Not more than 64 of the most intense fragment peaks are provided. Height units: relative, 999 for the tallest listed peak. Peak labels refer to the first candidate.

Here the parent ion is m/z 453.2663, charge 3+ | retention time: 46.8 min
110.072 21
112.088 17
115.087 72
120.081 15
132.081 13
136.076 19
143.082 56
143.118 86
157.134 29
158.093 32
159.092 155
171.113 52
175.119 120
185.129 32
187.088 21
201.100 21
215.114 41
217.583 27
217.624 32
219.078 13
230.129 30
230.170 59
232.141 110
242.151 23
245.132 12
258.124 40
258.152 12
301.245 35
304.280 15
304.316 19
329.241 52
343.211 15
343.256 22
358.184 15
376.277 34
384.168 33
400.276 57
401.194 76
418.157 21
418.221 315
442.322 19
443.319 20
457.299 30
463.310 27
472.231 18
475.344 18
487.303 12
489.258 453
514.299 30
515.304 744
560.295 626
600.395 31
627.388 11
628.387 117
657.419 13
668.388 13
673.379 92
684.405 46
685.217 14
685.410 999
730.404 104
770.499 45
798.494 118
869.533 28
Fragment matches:
175.119: y1+
232.141: y2+
418.221: y3+
489.258: y4+
245.132: y4++
560.295: y5+
673.379: y6+
730.404: y7+
329.241: b1+
400.276: b2+
515.304: b3+
628.387: b4+
685.410: b5+
798.494: b6+
869.533: b7+
158.093: y1-NH3+
215.114: y2-NH3+
401.194: y3-NH3+
201.100: y3-NH3++
472.231: y4-NH3+
301.245: a1+
600.395: a4+
657.419: a5+
770.499: a6+
115.087: int AA-CO
143.082: int AA
143.118: int IG-CO
157.134: int LA-CO
171.113: int IG
185.129: int LA
230.129: int AW-CO
242.151: int GLA
258.124: int AW
112.088: Imm-R-NH3
159.092: Imm-W
230.170: cleaved tag
Match: (tmt)-VADIGLAAWGR
ID confidence: very strong, 99%
Modifications: a TMT 6/10/11-plex tag on the N-terminus | Chemical formula: C59[13C]4H101N16[15N]O16 | Theoretical neutral mass: 1356.7717 Da | Error: +4.0 ppm | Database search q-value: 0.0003 | From protein: Adenosylhomocysteinase (Ahcy, P10760) | Observed mass: 1356.777 Da

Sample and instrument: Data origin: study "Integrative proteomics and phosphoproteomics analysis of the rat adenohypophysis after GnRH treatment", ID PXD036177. Sample from Rattus norvegicus. Protease for the digest: trypsin. Which instrument and fragmentation? Q Exactive HF and HCD.